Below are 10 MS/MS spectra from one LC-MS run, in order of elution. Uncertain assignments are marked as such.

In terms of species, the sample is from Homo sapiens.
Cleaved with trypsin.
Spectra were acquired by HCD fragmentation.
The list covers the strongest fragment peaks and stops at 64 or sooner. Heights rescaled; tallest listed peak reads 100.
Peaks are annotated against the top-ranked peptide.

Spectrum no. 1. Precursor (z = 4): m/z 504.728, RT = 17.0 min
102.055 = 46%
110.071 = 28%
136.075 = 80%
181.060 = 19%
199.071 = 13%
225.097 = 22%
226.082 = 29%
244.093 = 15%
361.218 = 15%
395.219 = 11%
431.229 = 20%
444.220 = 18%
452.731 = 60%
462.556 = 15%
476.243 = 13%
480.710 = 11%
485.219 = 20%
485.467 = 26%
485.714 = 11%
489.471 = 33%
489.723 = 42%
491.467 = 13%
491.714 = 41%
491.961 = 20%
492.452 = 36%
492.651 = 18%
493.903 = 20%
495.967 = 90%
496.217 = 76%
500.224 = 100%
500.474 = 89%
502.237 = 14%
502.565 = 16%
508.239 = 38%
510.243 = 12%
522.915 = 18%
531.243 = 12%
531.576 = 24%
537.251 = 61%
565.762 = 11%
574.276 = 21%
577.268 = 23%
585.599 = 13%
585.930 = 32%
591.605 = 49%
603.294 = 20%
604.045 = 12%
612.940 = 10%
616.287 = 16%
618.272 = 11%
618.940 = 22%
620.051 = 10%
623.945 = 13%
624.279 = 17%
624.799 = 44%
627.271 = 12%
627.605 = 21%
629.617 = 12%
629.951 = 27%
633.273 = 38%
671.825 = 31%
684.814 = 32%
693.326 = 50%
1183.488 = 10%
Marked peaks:
- y3, 361.218
- y4, 476.243
- y6++, 395.219
- y7++, 452.731
- y8++, 510.243
- y9++, 574.276
- y10++, 624.799
- y11++, 693.326
- y11+++, 462.556
- y12+++, 508.239
- y13+++, 537.251
- y14+++, 591.605
- y15+++, 629.617
- b2, 244.093
- y7-NH3++, 444.220
- y9-NH3++, 565.762
- y10-NH3++, 616.287
- y11-NH3++, 684.814
- b2-H2O, 226.082
- a1, 102.055
- prec-H2O++++, 500.224
- prec-NH3++++, 500.474
- internal-SH, 225.097
- immonium H, 110.071
- immonium Y, 136.075
- y15+++ isotope, 629.951
Sequences that fit: {"ENYSHHTQDDRR[+0.9840]DVSR": "favoured", "ENYSHHTQDDR[+0.9840]RDVSR": "outside chance"}
Too few site-determining ions to place the modification firmly.

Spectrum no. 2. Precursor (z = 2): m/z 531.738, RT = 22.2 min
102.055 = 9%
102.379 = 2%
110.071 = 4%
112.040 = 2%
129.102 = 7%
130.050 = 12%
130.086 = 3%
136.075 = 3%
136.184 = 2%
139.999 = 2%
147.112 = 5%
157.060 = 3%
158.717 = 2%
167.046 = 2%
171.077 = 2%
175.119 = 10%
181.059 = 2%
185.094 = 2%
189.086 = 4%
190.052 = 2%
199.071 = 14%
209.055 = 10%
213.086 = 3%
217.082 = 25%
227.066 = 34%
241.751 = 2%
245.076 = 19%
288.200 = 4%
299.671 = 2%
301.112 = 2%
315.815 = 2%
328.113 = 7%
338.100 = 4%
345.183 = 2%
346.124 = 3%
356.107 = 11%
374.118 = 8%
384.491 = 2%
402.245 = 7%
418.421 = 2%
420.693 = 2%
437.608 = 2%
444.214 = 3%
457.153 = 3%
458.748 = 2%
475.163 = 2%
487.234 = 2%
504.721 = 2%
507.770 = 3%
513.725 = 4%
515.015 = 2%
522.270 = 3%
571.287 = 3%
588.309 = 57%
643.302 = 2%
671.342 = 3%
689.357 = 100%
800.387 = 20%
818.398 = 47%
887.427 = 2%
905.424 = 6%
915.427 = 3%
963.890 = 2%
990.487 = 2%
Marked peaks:
- y1, 175.119
- y2, 288.200
- y3, 402.245
- y5, 588.309
- y6, 689.357
- y6++, 345.183
- y7, 818.398
- y8, 905.424
- b2, 245.076
- b3, 374.118
- b4, 475.163
- y5-NH3, 571.287
- y6-H2O, 671.342
- y7-H2O, 800.387
- y8-H2O, 887.427
- y8-H2O++, 444.214
- b2-H2O, 227.066
- b3-H2O, 356.107
- b4-H2O, 457.153
- a1, 130.050
- a2, 217.082
- a3, 346.124
- internal-GEN, 301.112
- immonium E, 102.055
Sequences that fit: {"[+42.0106]-DSETGENIR": "secure"}

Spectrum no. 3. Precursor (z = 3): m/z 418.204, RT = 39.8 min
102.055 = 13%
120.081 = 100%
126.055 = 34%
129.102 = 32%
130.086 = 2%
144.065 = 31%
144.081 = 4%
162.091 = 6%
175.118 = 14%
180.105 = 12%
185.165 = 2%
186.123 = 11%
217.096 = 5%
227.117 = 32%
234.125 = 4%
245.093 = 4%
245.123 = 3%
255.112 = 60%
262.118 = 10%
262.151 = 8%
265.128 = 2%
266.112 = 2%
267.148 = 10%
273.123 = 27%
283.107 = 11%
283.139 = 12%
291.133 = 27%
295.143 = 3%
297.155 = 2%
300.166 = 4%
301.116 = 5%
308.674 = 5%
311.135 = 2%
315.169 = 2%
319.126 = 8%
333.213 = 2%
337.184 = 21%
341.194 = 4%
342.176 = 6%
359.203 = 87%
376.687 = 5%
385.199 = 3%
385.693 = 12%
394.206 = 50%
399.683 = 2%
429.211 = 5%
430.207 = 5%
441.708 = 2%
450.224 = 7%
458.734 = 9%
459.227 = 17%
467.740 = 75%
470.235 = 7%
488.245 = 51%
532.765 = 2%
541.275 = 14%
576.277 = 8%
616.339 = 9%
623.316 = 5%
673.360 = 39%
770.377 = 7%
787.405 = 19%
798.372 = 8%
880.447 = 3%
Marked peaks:
- y1, 175.118
- y2, 262.151
- y3, 359.203
- y3++, 180.105
- y4, 488.245
- y5, 616.339
- y5++, 308.674
- y6, 673.360
- y6++, 337.184
- y7, 787.405
- y7++, 394.206
- y8++, 467.740
- y9++, 541.275
- b2, 319.126
- y2-NH3, 245.123
- y3-H2O, 341.194
- y3-NH3, 342.176
- y4-H2O, 470.235
- y7-NH3, 770.377
- y7-H2O++, 385.199
- y7-NH3++, 385.693
- y8-H2O++, 458.734
- y8-NH3++, 459.227
- y9-NH3++, 532.765
- b2-H2O, 301.116
- a1, 144.065
- a2, 291.133
- internal-GK, 186.123
- internal-FN-CO, 234.125
- internal-FN, 262.118
- internal-FF-CO, 267.148
- internal-FF, 295.143
- internal-NGK, 300.166
- internal-NGKE, 429.211
- immonium E, 102.055
- immonium F, 120.081
Sequences that fit: {"[+42.0106]-EFFNGKEPSR": "secure"}

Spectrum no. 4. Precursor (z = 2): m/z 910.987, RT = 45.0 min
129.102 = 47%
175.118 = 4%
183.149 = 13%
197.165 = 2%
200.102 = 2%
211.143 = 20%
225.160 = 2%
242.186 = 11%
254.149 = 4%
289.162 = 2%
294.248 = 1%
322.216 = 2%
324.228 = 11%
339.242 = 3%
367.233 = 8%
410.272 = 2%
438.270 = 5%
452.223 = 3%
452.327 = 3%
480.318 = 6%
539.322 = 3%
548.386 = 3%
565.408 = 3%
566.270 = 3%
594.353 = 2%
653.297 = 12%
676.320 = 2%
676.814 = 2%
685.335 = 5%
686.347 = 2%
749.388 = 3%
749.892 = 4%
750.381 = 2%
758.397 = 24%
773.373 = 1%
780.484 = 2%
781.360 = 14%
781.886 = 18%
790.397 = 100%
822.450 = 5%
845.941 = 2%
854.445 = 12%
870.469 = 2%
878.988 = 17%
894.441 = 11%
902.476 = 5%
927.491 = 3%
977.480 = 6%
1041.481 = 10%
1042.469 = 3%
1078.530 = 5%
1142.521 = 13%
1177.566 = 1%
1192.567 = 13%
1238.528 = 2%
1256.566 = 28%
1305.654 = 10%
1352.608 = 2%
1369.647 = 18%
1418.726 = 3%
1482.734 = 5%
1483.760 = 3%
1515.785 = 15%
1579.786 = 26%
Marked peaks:
- y1, 175.118
- y2, 289.162
- y3, 452.223
- y4, 566.270
- y5, 653.297
- y6, 781.360
- y7, 894.441
- y8, 1041.481
- y9, 1142.521
- y10, 1256.566
- y11, 1369.647
- y11++, 685.335
- y12, 1482.734
- y13, 1579.786
- y13++, 790.397
- y14++, 854.445
- b2, 242.186
- b3, 339.242
- b4, 452.327
- b5, 565.408
- b7, 780.484
- y8-CH4SO, 977.480
- y9-CH4SO, 1078.530
- y10-CH4SO, 1192.567
- y11-CH4SO, 1305.654
- y11-NH3, 1352.608
- y11-H2O++, 676.320
- y11-NH3++, 676.814
- y13-NH3++, 781.886
- y14-CH4SO++, 822.450
- y14-NH3++, 845.941
- b2-NH3, 225.160
- b3-NH3, 322.216
- b5-NH3, 548.386
- b13-NH3, 1515.785
- b13-NH3++, 758.397
- prec-CH4SO++, 878.988
- prec-NH3++, 902.476
- internal-PL-CO, 183.149
- internal-PL, 211.143
- internal-PLL, 324.228
- internal-PLLN, 438.270
- internal-PLLNT, 539.322
Sequences that fit: {"LKPLLNTM[+15.9949]IQSNYNR": "secure"}

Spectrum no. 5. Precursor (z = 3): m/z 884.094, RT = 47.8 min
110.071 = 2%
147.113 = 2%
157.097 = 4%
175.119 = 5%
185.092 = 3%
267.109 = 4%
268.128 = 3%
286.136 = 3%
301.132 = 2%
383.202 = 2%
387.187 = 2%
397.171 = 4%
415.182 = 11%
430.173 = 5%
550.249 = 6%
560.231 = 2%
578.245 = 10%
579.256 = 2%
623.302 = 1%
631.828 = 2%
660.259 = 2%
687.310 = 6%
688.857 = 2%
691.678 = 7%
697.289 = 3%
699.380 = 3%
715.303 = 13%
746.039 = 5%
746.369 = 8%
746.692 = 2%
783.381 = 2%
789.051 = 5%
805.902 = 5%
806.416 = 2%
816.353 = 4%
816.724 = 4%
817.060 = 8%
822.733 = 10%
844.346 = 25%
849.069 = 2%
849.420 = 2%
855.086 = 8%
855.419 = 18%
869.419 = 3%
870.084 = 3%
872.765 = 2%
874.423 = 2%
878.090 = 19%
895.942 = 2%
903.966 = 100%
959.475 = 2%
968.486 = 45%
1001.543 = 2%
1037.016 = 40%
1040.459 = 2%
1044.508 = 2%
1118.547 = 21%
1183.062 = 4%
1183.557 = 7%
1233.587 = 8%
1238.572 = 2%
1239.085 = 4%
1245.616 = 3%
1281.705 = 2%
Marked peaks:
- y1, 175.119
- y6, 699.380
- y10++, 631.828
- y11++, 688.857
- y13++, 805.902
- y15++, 903.966
- y16++, 968.486
- y17++, 1037.016
- y18++, 1118.547
- y19++, 1183.062
- y19+++, 789.051
- y20++, 1233.587
- y20+++, 822.733
- y21+++, 855.086
- b2, 185.092
- b3, 286.136
- b4, 415.182
- b5, 578.245
- b6, 715.303
- b7, 844.346
- b9, 1040.459
- b21++, 1238.572
- y3-NH3, 383.202
- y10-NH3, 1245.616
- y16-H2O++, 959.475
- b3-H2O, 268.128
- b4-H2O, 397.171
- b5-H2O, 560.231
- b6-H2O, 697.289
- a2, 157.097
- a4, 387.187
- a5, 550.249
- a6, 687.310
- a7, 816.353
- prec-H2O+++, 878.090
- internal-HE, 267.109
- internal-EYH, 430.173
- immonium H, 110.071
- y21+++ isotope, 855.419
- y19++ isotope, 1183.557
Sequences that fit: {"SPTEYHEPVYANPFYRPTTPQR": "secure"}

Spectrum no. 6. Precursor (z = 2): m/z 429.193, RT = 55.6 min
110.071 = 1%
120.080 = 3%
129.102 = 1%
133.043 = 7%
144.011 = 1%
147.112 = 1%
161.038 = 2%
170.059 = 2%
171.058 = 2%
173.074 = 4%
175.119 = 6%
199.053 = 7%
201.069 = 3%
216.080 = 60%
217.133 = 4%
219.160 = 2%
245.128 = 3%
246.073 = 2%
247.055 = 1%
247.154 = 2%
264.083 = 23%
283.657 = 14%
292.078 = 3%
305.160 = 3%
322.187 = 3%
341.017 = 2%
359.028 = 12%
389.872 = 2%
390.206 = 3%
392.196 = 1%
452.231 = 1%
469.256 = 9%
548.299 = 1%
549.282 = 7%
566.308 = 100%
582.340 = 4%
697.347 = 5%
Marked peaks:
- y1, 175.119
- y2, 322.187
- y3, 469.256
- y4, 566.308
- y4++, 283.657
- y5, 697.347
- b2, 292.078
- y2-NH3, 305.160
- y3-NH3, 452.231
- y4-H2O, 548.299
- y4-NH3, 549.282
- a1, 133.043
- a2, 264.083
- internal-PF-CO, 217.133
- internal-PF, 245.128
- internal-PFF, 392.196
- immonium F, 120.080
Sequences that fit: {"C[+57.0215]MPFFR": "secure"}

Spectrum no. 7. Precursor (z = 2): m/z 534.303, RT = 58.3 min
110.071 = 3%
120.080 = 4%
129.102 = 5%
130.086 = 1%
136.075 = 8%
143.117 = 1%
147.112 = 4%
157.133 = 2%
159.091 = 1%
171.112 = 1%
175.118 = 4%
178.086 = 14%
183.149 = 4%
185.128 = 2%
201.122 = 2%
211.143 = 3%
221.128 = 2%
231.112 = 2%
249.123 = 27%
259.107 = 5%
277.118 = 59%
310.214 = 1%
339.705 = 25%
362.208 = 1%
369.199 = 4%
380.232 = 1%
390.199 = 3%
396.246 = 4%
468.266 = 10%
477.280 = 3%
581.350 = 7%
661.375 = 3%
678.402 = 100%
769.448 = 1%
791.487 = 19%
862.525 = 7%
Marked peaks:
- y1, 175.118
- y3, 369.199
- y4, 468.266
- y5, 581.350
- y6, 678.402
- y6++, 339.705
- y7, 791.487
- y7++, 396.246
- y8, 862.525
- b2, 277.118
- b3, 390.199
- y6-NH3, 661.375
- b2-H2O, 259.107
- a1, 178.086
- a2, 249.123
- a3, 362.208
- internal-AL-CO, 157.133
- internal-LP-CO, 183.149
- internal-AL, 185.128
- internal-LP, 211.143
- internal-PLV, 310.214
- immonium H, 110.071
- immonium Y, 136.075
Sequences that fit: {"[+42.0106]-YALPLVGHR": "secure"}

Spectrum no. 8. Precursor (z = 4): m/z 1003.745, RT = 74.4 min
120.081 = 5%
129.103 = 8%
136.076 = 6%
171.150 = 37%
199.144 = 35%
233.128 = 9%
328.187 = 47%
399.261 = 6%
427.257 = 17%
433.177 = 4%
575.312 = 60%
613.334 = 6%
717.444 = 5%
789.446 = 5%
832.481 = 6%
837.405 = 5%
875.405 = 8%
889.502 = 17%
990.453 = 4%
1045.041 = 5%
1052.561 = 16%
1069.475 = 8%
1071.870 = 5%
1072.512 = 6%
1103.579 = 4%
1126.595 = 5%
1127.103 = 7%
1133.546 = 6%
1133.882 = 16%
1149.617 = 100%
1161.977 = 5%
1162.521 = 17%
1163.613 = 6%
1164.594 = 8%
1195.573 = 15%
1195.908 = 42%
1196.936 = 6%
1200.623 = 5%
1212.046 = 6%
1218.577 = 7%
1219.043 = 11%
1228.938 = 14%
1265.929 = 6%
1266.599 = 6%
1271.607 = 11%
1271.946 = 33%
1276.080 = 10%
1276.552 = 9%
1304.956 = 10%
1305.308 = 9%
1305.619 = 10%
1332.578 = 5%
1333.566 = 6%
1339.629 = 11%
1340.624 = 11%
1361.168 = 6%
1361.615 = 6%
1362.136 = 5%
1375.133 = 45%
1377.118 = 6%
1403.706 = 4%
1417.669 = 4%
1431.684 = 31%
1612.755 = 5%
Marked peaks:
- y6, 717.444
- y7, 832.481
- y8, 889.502
- y9, 1052.561
- y10, 1149.617
- y10++, 575.312
- y19++, 1045.041
- y20++, 1126.595
- y28+++, 1133.546
- y29+++, 1195.573
- y31+++, 1271.607
- b2, 199.144
- b3, 328.187
- b4, 427.257
- b5, 613.334
- b12, 1612.755
- b21++, 1339.629
- b22++, 1375.133
- b23++, 1431.684
- y1-H2O, 129.103
- b20-H2O++, 1266.599
- a2, 171.150
- a4, 399.261
- immonium F, 120.081
- immonium Y, 136.076
- y20++ isotope, 1127.103
- y28+++ isotope, 1133.882
- y29+++ isotope, 1195.908
- y31+++ isotope, 1271.946
Sequences that fit: {"VVEVWWDEYKDYFYASRPESQALPYGDISELKK with an M+1 precursor": "probable"}

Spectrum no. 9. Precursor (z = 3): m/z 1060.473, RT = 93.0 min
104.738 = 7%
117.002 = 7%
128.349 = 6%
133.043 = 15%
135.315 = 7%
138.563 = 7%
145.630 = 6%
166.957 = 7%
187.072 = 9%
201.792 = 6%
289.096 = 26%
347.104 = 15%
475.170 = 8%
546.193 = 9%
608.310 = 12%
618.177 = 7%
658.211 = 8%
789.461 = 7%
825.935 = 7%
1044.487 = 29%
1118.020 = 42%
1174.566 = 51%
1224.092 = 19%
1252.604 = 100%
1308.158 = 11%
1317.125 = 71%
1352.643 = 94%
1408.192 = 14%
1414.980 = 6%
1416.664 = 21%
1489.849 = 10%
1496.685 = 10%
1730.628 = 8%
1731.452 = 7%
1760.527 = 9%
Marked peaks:
- y6, 608.310
- y17++, 1044.487
- y18++, 1118.020
- y19++, 1174.566
- y20++, 1224.092
- y21++, 1252.604
- y22++, 1317.125
- y23++, 1352.643
- y24++, 1416.664
- y25++, 1496.685
- b2, 187.072
- b3, 347.104
- b4, 475.170
- b5, 546.193
- b6-NH3, 658.211
- internal-C[+57.0215]Q, 289.096
- immonium C(cam), 133.043
Sequences that fit: {"GEC[+57.0215]QAEGVLFFQGDREWFWDLATGTMK with an M+1 precursor": "probable"}

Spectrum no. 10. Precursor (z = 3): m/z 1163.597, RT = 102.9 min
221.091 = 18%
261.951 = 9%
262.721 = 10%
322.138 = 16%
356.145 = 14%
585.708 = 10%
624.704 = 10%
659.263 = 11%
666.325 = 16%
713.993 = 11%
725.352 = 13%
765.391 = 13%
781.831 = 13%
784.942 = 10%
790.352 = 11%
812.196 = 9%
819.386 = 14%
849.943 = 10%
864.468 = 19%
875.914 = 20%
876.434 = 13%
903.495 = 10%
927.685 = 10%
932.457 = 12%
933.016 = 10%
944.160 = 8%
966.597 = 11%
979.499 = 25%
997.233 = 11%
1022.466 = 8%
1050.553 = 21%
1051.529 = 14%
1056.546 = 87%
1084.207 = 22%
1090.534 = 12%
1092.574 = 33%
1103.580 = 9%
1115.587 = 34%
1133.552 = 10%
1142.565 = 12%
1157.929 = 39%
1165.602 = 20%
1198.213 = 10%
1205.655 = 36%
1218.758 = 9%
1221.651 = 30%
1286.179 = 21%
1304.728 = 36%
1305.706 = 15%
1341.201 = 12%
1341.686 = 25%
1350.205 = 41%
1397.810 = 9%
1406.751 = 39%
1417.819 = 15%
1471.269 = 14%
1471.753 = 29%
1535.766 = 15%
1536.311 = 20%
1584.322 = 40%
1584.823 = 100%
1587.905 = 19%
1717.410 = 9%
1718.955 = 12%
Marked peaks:
- y6, 666.325
- y7, 765.391
- y8, 864.468
- y9, 979.499
- y10, 1092.574
- y11, 1205.655
- y12, 1304.728
- y13, 1417.819
- y15, 1587.905
- y16, 1718.955
- y17++, 903.495
- y21++, 1115.587
- y23++, 1221.651
- y24++, 1286.179
- y25++, 1350.205
- y26++, 1406.751
- y27++, 1471.269
- y29++, 1584.322
- y29+++, 1056.546
- b2, 221.091
- b3, 322.138
- b7, 790.352
- b21++, 1142.565
- y25-H2O++, 1341.201
- y25-NH3++, 1341.686
- b6-H2O, 659.263
- b21-H2O++, 1133.552
- b27-H2O++, 1471.753
- prec-NH3+++, 1157.929
- internal-PEE, 356.145
- y29++ isotope, 1584.823
Sequences that fit: {"YGTPEELQELVDTAHSMGIIVLLDVVHSHASK": "secure"}